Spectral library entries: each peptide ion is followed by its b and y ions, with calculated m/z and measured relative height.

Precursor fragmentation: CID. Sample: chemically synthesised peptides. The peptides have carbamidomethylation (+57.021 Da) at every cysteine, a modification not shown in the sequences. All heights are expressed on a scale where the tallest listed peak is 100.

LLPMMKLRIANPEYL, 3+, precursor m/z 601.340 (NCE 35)
227.175 (6) "b2"
295.165 (12) "y2"
357.706 (2) "b6^2"
455.269 (1) "b4"
488.267 (14) "y8^2"
492.298 (2) "b8^2"
521.261 (5) "y4"
544.809 (7) "y9^2"
548.840 (8) "b9^2"
584.359 (21) "b10^2"
586.309 (6) "b5"
635.304 (6) "y5"
641.380 (13) "b11^2"
674.376 (4) "y11^2"
689.907 (3) "b12^2"
714.404 (2) "b6"
739.897 (2) "y12^2"
754.428 (100) "b13^2"
788.423 (61) "y13^2"
819.425 (1) "y7"
827.488 (4) "b7"
835.960 (83) "b14^2"
844.965 (4) "y14^2"
975.526 (2) "y8"

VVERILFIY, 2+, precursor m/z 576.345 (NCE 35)
182.081 (17) "y1"
199.144 (2) "b2"
295.165 (21) "y2"
429.266 (21) "b7^2"
442.234 (58) "y3"
477.276 (5) "y7^2"
484.288 (4) "b4"
485.808 (78) "b8^2"
526.811 (2) "y8^2"
555.318 (11) "y4"
597.372 (6) "b5"
668.402 (2) "y5"
710.456 (100) "b6"
824.503 (1) "y6"
857.524 (46) "b7"
953.545 (6) "y7"
970.608 (57) "b8"

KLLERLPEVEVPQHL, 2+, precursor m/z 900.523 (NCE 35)
269.161 (5) "y2"
397.219 (1) "y3"
475.751 (5) "y8^2"
484.313 (1) "b4"
494.272 (39) "y4"
524.277 (1) "y9^2"
593.341 (14) "y5"
640.414 (8) "b5"
653.890 (6) "b11^2"
658.870 (1) "y11^2"
702.417 (4) "b12^2"
722.383 (6) "y6"
723.391 (2) "y12^2"
753.498 (16) "b6"
766.446 (6) "b13^2"
779.933 (6) "y13^2"
821.452 (28) "y7"
834.975 (49) "b14^2"
836.475 (29) "y14^2"
850.551 (4) "b7"
950.494 (2) "y8"
979.594 (10) "b8"
1047.547 (14) "y9"
1078.662 (14) "b9"
1160.631 (4) "y10"
1207.704 (32) "b10"
1306.773 (100) "b11"
1316.732 (3) "y11"
1403.826 (1) "b12"
1445.775 (2) "y12"
1531.884 (15) "b13"

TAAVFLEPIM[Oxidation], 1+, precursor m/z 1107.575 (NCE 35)
376.190 (59) "y3"
490.266 (4) "b5"
505.233 (20) "y4"
603.350 (7) "b6"
618.317 (13) "y5"
732.393 (100) "b7"
765.385 (22) "y6"
829.445 (11) "b8"
864.454 (14) "y7"
935.491 (9) "y8"
942.529 (57) "b9"
1006.528 (2) "y9"

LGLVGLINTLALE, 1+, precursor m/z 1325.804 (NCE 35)
440.287 (1) "b5"
553.371 (7) "b6"
660.356 (3) "y6"
666.455 (19) "b7"
773.440 (3) "y7"
780.498 (6) "b8"
881.545 (20) "b9"
943.546 (5) "y9"
994.630 (28) "b10"
1042.614 (3) "y10"
1065.667 (100) "b11"
1155.698 (2) "y11"
1178.751 (92) "b12"
1212.720 (1) "y12"

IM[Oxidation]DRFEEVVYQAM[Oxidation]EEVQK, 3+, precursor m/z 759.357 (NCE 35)
261.127 (1) "b2"
275.171 (10) "y2"
374.240 (27) "y3"
376.154 (2) "b3"
390.184 (3) "y6^2"
404.687 (4) "b6^2"
425.702 (6) "y7^2"
469.208 (7) "b7^2"
489.732 (9) "y8^2"
503.282 (30) "y4"
518.742 (48) "b8^2"
532.255 (2) "b4"
568.276 (56) "b9^2"
571.263 (50) "y9^2"
620.798 (9) "y10^2"
632.325 (26) "y5"
649.808 (38) "b10^2"
670.332 (5) "y11^2"
679.323 (5) "b5"
713.837 (65) "b11^2"
734.853 (4) "y12^2"
749.356 (53) "b12^2"
779.360 (50) "y6"
799.374 (2) "y13^2"
808.366 (4) "b6"
822.873 (12) "b13^2"
850.398 (69) "y7"
887.395 (38) "b14^2"
937.408 (15) "b7"
950.959 (1) "y15^2"
951.916 (62) "b15^2"
978.456 (39) "y8"
1001.450 (57) "b16^2"
1008.473 (4) "y16^2"
1036.477 (34) "b8"
1065.479 (100) "b17^2"
1081.990 (2) "y17^2"
1135.545 (60) "b9"
1141.519 (41) "y9"
1240.588 (4) "y10"
1298.609 (9) "b10"
1426.667 (3) "b11"

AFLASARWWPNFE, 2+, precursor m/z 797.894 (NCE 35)
295.129 (2) "y2"
332.197 (1) "b3"
359.206 (4) "b7^2"
409.172 (1) "y3"
490.266 (2) "b5"
506.225 (73) "y4"
593.811 (1) "b10^2"
650.833 (1) "b11^2"
688.841 (3) "y11^2"
692.304 (13) "y5"
717.404 (5) "b7"
724.367 (26) "b12^2"
878.383 (3) "y6"
903.484 (13) "b8"
1034.484 (2) "y7"
1089.563 (100) "b9"
1105.521 (2) "y8"
1192.553 (3) "y9"
1263.591 (1) "y10"
1300.659 (2) "b11"

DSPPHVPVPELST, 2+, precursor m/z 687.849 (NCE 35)
207.098 (2) "y2"
320.182 (2) "y3"
528.261 (9) "b10^2"
534.231 (2) "b5"
546.277 (83) "y5"
584.803 (52) "b11^2"
586.819 (97) "y11^2"
628.320 (80) "b12^2"
630.335 (6) "y12^2"
633.299 (18) "b6"
645.345 (1) "y6"
742.398 (12) "y7"
829.420 (100) "b8"
841.467 (2) "y8"
926.473 (1) "b9"
1055.516 (11) "b10"
1075.578 (2) "y10"
1168.600 (19) "b11"
1172.631 (3) "y11"

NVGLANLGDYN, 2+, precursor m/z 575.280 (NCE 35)
214.119 (9) "b2"
271.140 (12) "b3"
296.124 (31) "y2"
384.224 (30) "b4"
411.151 (13) "y3"
455.261 (71) "b5"
468.173 (69) "y4"
569.304 (5) "b6"
581.257 (14) "y5"
682.388 (66) "b7"
695.299 (92) "y6"
739.410 (11) "b8"
766.337 (40) "y7"
854.437 (54) "b9"
879.421 (3) "y8"
936.442 (12) "y9"
1017.500 (100) "b10"

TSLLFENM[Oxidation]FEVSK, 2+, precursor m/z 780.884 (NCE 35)
234.145 (10) "y2"
302.171 (12) "b3"
333.213 (17) "y3"
378.683 (2) "y6^2"
415.255 (15) "b4"
462.256 (12) "y4"
500.226 (2) "y8^2"
562.324 (12) "b5"
573.760 (5) "y9^2"
609.324 (20) "y5"
630.302 (19) "y10^2"
686.844 (44) "y11^2"
691.366 (15) "b6"
730.361 (3) "y12^2"
756.360 (13) "y6"
805.409 (2) "b7"
870.403 (43) "y7"
952.444 (8) "b8"
999.445 (65) "y8"
1099.513 (6) "b9"
1146.514 (100) "y9"
1228.555 (17) "b10"
1259.598 (20) "y10"
1327.624 (25) "b11"
1372.682 (1) "y11"
1414.656 (6) "b12"

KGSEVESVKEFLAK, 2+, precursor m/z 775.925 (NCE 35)
331.234 (6) "y3"
402.198 (5) "b4"
408.709 (1) "b8^2"
461.274 (2) "y8^2"
472.756 (2) "b9^2"
478.302 (19) "y4"
501.267 (11) "b5"
525.795 (1) "y9^2"
537.277 (4) "b10^2"
575.329 (6) "y10^2"
607.345 (16) "y5"
610.812 (5) "b11^2"
630.309 (20) "b6"
639.851 (2) "y11^2"
667.354 (11) "b12^2"
683.367 (14) "y12^2"
702.872 (20) "b13^2"
711.877 (100) "y13^2"
717.341 (10) "b7"
735.440 (19) "y6"
816.410 (42) "b8"
834.508 (12) "y7"
921.540 (30) "y8"
944.505 (14) "b9"
1050.583 (31) "y9"
1073.547 (13) "b10"
1149.651 (21) "y10"
1220.616 (11) "b11"
1278.694 (3) "y11"
1333.700 (22) "b12"
1365.726 (3) "y12"
1404.737 (13) "b13"
1422.747 (12) "y13"